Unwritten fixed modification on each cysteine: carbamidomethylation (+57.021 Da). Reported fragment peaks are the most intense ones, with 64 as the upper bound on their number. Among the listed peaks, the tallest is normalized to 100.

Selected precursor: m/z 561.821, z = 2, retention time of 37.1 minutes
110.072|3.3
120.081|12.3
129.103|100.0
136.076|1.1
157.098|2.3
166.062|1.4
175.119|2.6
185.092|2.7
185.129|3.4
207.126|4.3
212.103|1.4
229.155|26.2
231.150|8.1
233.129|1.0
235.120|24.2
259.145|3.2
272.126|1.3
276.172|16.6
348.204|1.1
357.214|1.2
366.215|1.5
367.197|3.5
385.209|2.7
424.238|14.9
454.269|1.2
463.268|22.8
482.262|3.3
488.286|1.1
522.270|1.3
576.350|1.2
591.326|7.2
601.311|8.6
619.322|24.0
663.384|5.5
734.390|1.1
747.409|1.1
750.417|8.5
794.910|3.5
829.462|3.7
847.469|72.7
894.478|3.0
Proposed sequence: FKPSSLPHPL
Match probability: 99%
Formula: C54H83N13O13
Matched intensity: 64%
Species: Homo sapiens
Precursor neutral mass: 1121.627 Da
Fragment assignments:
110.07: immonium H
120.08: immonium F
157.10: internal PS-CO
185.09: internal PS
207.13: internal PH-CO
229.16: y2+
235.12: internal PH
259.15: b2-NH3+
272.13: internal PSS
276.17: b2+
348.20: y3-H2O+
366.22: y3+
385.21: internal PSSL
424.24: y8++
463.27: y4+
482.26: internal PSSLP
488.29: y9++
576.35: y5+
619.32: internal PSSLPH
663.38: y6+
750.42: y7+
829.46: y8-H2O+
847.47: y8+
894.48: b8+

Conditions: Sampled organism(s): Homo sapiens. Fragmentation was done with HCD.